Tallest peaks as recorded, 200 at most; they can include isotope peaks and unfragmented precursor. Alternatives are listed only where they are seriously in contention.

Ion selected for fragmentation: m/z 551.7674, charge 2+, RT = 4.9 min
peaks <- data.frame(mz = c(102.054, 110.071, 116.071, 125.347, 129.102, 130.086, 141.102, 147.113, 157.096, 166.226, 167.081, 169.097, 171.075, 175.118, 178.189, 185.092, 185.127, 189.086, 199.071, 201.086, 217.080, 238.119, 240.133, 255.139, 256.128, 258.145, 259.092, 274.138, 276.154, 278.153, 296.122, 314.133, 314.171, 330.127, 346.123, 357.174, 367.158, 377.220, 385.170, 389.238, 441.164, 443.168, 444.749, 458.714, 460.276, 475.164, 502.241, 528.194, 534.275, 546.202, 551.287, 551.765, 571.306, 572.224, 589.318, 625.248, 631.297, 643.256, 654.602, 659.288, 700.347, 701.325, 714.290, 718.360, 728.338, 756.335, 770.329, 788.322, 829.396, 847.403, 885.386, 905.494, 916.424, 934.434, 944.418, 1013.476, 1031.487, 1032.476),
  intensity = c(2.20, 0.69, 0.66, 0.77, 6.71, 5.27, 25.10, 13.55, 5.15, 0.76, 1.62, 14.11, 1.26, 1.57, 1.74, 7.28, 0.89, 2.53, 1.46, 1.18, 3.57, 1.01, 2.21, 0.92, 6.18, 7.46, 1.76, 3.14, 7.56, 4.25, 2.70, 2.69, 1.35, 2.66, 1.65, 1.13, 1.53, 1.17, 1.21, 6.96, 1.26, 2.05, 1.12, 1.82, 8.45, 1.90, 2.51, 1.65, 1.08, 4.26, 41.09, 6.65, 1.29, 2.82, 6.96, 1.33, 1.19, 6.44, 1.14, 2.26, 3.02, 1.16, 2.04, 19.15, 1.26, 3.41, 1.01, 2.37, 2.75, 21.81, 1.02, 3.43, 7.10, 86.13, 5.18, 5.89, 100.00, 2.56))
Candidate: APSEEEALEK (99%)
Chemical formula: C46H75N11O20
Theoretical neutral mass: 1101.5190 Da
Mass error: +1.1 ppm
Matched intensity: 80%
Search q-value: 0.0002
Measured neutral mass: 1101.520 Da
Annotation:
m/z 147.113: y1 +K
m/z 276.154: y2 +E
m/z 389.238: y3 +L
m/z 460.276: y4 +A
m/z 589.318: y5 +E
m/z 718.360: y6 +E
m/z 847.403: y7 +E
m/z 934.434: y8 +S
m/z 1031.487: y9 +P
m/z 169.097: b2 +AP
m/z 256.128: b3 +S
m/z 385.170: b4 +E
m/z 643.256: b6 +EE
m/z 714.290: b7 +A
m/z 129.102: y1-H2O
m/z 130.086: y1-NH3
m/z 258.145: y2-H2O
m/z 571.306: y5-H2O
m/z 700.347: y6-H2O
m/z 829.396: y7-H2O
m/z 916.424: y8-H2O
m/z 458.714: y8-H2O++
m/z 1013.476: y9-H2O
m/z 238.119: b3-H2O
m/z 367.158: b4-H2O
m/z 625.248: b6-H2O
m/z 141.102: a2
m/z 357.174: a4
m/z 551.765: parent++
m/z 157.096: internal PS-CO
m/z 167.081: internal PS-H2O
m/z 185.092: internal PS
m/z 185.127: internal AL
m/z 189.086: internal SE-CO
m/z 199.071: internal SE-H2O
m/z 201.086: internal EA
m/z 217.080: internal SE
m/z 259.092: internal EE
m/z 296.122: internal PSE-H2O
m/z 314.133: internal PSE
m/z 314.171: internal EAL
m/z 330.127: internal EEA
m/z 346.123: internal SEE
m/z 475.164: internal SEEE
m/z 102.054: imm(E)

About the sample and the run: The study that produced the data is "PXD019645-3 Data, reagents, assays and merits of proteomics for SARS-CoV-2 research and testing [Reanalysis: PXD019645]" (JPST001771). The proteins had been digested by trypsin. Data acquired on Orbitrap Fusion Lumos.